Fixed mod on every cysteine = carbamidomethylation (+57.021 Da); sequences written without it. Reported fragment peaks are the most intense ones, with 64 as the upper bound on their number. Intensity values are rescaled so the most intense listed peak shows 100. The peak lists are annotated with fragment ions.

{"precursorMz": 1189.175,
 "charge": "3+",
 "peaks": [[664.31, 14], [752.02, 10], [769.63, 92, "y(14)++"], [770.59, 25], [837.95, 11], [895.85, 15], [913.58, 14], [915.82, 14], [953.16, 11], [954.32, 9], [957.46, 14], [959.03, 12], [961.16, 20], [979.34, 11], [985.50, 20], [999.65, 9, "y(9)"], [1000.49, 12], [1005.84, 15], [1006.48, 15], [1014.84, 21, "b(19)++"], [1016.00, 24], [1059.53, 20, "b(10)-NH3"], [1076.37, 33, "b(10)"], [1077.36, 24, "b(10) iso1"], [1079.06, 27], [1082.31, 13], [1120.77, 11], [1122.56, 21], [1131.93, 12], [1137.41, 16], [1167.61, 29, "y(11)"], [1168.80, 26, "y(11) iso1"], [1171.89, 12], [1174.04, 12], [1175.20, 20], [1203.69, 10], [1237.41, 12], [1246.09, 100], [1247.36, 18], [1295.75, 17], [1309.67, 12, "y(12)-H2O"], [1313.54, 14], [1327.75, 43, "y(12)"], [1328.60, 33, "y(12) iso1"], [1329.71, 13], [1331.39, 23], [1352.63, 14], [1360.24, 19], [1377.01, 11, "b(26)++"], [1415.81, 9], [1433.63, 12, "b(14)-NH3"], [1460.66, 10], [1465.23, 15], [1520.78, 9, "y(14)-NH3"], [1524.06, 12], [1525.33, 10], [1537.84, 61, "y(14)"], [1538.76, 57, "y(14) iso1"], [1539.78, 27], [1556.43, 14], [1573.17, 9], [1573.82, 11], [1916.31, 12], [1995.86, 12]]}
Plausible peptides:
#1 CGDGQTTEQVGTDTM(+15.99)TGCIPICPAGEEYVSTSK | 60%
#2 other | 40%
Precursor neutral mass: 3564.503 Da

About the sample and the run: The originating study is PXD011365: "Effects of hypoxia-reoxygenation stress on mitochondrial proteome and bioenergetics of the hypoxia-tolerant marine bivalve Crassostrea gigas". The specimen is from Magallana gigas. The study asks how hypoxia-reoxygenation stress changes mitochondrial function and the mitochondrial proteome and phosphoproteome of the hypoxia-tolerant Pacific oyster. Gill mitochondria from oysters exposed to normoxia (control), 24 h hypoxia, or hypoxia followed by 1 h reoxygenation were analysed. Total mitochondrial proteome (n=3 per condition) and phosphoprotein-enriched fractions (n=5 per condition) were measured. Sample conditions: material: gill mitochondria; extract: phosphoprotein-enriched mitochondrial proteins. The peptides come from proteins digested with trypsin. Fragment m/z values are accurate only to about 0.5.